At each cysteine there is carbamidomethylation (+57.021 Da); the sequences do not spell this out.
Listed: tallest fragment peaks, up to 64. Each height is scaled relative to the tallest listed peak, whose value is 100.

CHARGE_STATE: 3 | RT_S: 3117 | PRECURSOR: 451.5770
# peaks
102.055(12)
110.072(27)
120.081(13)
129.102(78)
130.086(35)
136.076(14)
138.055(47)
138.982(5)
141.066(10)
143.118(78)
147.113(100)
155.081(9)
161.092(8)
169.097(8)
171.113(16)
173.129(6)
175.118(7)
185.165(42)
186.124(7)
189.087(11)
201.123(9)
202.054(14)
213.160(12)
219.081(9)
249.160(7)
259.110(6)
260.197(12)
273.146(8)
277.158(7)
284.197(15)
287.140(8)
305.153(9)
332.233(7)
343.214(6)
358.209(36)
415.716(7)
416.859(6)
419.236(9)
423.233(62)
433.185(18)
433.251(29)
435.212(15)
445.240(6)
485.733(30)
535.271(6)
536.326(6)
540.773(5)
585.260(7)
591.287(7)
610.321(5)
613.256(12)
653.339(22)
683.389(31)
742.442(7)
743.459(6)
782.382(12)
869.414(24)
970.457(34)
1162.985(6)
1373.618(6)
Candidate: GILVTSESAHPNK
How sure: confident, 99%
Mods: none
Chemical formula: C58H97N17O20
Calculated monoisotopic mass: 1351.7096 Da
Mass error: -0.3 ppm
From protein: UPF0674 endoplasmic reticulum membrane protein YNR021W (YNR021W, P53723)
Location: 170-182
Termini: one end was not made by the enzyme
Peak annotations: 147.11 [y1]; 358.21 [y3]; 653.34 [y6]; 782.38 [y7]; 869.41 [y8]; 435.21 [y8^2]; 970.46 [y9]; 485.73 [y9^2]; 535.27 [y10^2]; 171.11 [b2]; 284.20 [b3]; 129.10 [y1-18]; 130.09 [y1-17]; 143.12 [a2]; 161.09 [int. TS-28]; 173.13 [int. VT-28]; 185.17 [int. LV-28]; 189.09 [int. TS]; 201.12 [int. VT]; 213.16 [int. LV]; 102.06 [imm E]; 110.07 [imm H]

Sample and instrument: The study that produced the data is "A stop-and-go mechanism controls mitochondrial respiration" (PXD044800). The sample was prepared from Saccharomyces cerevisiae. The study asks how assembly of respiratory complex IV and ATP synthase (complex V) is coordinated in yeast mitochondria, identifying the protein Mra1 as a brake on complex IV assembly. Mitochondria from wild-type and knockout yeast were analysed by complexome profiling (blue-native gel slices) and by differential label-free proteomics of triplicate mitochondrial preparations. Mitochondria solubilised in digitonin for blue-native PAGE slices, or in Laemmli buffer for SDS-PAGE sections; in-gel tryptic digestion; nano-LC C18 reversed phase; Orbitrap Exploris 480, positive mode, data-dependent HCD MS/MS, label-free. The protease here was trypsin. Instrument = Orbitrap Exploris 480.